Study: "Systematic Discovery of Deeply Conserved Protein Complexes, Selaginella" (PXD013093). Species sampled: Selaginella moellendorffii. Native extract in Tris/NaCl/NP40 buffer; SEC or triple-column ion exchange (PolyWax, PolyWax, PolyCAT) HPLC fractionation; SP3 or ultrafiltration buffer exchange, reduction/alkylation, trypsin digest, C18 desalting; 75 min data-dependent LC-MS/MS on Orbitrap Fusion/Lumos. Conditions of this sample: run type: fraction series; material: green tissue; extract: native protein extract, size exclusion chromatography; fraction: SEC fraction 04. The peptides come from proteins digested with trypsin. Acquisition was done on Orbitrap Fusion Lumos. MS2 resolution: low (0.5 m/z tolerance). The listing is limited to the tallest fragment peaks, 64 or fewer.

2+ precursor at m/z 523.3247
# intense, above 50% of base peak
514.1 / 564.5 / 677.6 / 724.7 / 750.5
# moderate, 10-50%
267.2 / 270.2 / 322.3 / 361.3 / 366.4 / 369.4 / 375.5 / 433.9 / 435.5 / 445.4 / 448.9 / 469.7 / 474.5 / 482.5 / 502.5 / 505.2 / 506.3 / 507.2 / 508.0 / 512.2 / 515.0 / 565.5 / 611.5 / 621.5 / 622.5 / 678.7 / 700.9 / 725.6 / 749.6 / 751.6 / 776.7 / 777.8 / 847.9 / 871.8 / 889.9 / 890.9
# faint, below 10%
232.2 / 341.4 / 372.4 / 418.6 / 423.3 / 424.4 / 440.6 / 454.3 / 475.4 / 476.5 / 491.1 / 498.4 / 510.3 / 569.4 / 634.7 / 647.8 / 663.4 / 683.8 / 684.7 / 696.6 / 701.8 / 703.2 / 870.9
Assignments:
- y2 +FR, 322.3
- y3 +L, 435.5
- y4 +E, 564.5
- y5 +L, 677.6
- y6 +V, 776.7
- y7^2 +I, 445.4
- b3 +GVI, 270.2
- b4 +V, 369.4
- b5 +L, 482.5
- b6 +E, 611.5
- b7 +L, 724.7
- y4 M+1, 565.5
- y5 M+1, 678.7
- b7 M+1, 725.6
- y6 M+1, 777.8
Proposed sequence: GVIVLELFR (firm, 99%)
Elemental formula: C50H84N12O12
Theoretical neutral mass: 1044.6332 Da
Matched intensity: 36%
Backbone bonds with an ion: 6 of 8
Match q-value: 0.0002
Measured neutral mass: 1044.635 Da
Residues the ladder does not order: G1-V2, F8-R9